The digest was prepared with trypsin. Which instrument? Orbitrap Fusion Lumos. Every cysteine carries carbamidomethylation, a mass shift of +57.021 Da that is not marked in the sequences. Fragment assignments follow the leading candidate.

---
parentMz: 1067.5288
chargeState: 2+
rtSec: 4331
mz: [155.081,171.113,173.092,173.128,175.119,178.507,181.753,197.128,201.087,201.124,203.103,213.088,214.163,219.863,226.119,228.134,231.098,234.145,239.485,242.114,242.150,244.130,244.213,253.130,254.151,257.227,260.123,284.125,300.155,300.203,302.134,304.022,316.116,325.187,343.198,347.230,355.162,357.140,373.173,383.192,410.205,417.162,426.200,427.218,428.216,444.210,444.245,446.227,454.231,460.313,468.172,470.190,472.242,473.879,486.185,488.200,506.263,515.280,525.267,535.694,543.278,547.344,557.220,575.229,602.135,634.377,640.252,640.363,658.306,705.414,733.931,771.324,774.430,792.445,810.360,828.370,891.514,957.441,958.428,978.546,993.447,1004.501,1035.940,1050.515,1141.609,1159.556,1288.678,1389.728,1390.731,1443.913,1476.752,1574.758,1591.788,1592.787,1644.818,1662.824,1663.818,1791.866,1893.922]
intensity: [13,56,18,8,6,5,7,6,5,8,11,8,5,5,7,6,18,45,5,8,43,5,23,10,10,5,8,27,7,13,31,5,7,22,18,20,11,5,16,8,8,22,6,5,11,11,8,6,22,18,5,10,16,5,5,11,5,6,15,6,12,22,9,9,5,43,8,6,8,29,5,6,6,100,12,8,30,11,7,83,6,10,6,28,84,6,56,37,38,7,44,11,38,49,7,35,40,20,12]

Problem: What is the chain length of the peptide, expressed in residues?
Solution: Number of residues: 21.

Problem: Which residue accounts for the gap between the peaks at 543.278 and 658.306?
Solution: gap=115.028; residue=aspartate (D); residue mass=115.027

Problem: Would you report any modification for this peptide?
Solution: None to report.

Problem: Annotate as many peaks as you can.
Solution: AT-H2O internal (155.081), b2 (171.113), AT internal (173.092), SL-CO internal (173.128), EA internal (201.087), SL internal (201.124), TE-CO internal (203.103), TE-H2O internal (213.088), TE internal (231.098), y2 (234.145), b3 (242.150), ATE-H2O internal (284.125), ATE internal (302.134), EAD internal (316.116), b4-H2O (325.187), b4 (343.198), y3 (347.230), ATEA internal (373.173), TEAD internal (417.162), a5 (444.245), b5-H2O (454.231), y4 (460.313), b5 (472.242), a6 (515.280), b6-H2O (525.267), b6 (543.278), y5 (547.344), y6 (634.377), b7 (658.306), y7 (705.414), y8-H2O (774.430), y8 (792.445), b9-H2O (828.370), y9 (891.514), y10 (978.546), b10 (993.447), y11 (1141.609), y12 (1288.678), y13 (1389.728), y13 isotope (1390.731), y14 (1476.752), y15-NH3 (1574.758), y15 (1591.788), y15 isotope (1592.787), y16-H2O (1644.818), y16 (1662.824), y16 isotope (1663.818), y17 (1791.866)

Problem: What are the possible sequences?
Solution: AVATEADSTFYSVSASSLLSK, near certain

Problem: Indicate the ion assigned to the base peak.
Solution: m/z 792.445 is identified as y8, representing the last 8 residues (SASSLLSK), charge 1+.

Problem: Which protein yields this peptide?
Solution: Vacuolar sorting protein VPS4, putative (EHI_118900, C4LYN8), residues 163 to 183.